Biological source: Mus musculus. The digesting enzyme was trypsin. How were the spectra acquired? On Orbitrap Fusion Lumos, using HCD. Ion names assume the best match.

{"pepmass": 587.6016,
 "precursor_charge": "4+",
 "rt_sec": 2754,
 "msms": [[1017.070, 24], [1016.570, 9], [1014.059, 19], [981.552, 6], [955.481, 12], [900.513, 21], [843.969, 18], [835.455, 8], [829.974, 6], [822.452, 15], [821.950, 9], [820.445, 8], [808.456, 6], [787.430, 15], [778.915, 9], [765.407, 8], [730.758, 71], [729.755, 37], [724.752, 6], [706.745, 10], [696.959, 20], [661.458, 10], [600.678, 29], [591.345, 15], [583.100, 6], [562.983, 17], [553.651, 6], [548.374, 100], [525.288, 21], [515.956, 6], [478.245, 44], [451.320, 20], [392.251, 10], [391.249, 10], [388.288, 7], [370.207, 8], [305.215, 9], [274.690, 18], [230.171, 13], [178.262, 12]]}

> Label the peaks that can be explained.
548.374 -> y2; 478.245 -> b5 2+; 600.678 -> b10 3+; 525.288 -> b8 3+; 900.513 -> b10 2+; 451.320 -> y1; 696.959 -> y7 2+; 274.690 -> y2 2+; 843.969 -> b9 2+; 562.983 -> b9 3+; 787.430 -> b8 2+; 822.452 -> b4-H2O; 955.481 -> b5; 661.458 -> y3; 778.915 -> b8-NH3 2+; 305.215 -> tag ion; 835.455 -> b9-NH3 2+; 370.207 -> b3 2+; 583.100 -> precursor-H2O 4+

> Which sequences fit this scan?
{"[TMTpro]-YRDTDGK[TMTpro]ELLPK[TMTpro]": "99%"}

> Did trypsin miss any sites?
The count is 2, after R2 and K7.